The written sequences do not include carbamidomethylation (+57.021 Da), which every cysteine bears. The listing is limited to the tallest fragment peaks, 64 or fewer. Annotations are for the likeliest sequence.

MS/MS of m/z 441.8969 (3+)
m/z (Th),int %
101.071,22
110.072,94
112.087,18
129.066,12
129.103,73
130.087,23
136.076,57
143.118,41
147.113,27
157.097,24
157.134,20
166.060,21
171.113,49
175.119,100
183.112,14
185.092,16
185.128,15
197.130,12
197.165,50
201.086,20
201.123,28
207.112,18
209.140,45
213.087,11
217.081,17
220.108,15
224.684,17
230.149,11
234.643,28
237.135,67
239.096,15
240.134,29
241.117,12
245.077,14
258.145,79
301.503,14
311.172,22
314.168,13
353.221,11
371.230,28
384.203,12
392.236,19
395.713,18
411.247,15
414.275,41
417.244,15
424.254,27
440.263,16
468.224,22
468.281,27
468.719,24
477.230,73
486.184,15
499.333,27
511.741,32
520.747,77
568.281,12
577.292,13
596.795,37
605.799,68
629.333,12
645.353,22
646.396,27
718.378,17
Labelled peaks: y1 = 175.119, y3(2+) = 234.643, y8(2+) = 477.230, y9(2+) = 520.747, y10(2+) = 577.292, y11(2+) = 605.799, b2 = 171.113, b4 = 371.230, b5 = 468.281, y8-18(2+) = 468.224, y8-17(2+) = 468.719, y9-18(2+) = 511.741, y10-18(2+) = 568.281, y11-18(2+) = 596.795, b4-18 = 353.221, a2 = 143.118, GLS-18 internal = 240.134, GLS internal = 258.145, PSEGD internal = 486.184, imm. H = 110.072, imm. R-17 = 112.087
Call: LGLSPSEGDHRR
Estimated confidence: 99%
Could also be: none found
PTMs: none
Formula: C54H90N20O19
Calculated monoisotopic mass: 1322.6691 Da
Precursor error: -0.2 ppm
Explained intensity: 47%
Bond coverage: 7 of 11
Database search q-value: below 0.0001
Taxon: Streptomyces peucetius
Observed mass: 1322.669 Da
Order not fixed by the main ion series: S6-D9, H10-R11

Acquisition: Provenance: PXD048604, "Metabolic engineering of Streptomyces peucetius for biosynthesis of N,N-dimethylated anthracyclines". Species sampled: Streptomyces peucetius subsp. caesius. Cleaved with trypsin. Fragmentation: HCD; instrument: Q Exactive HF.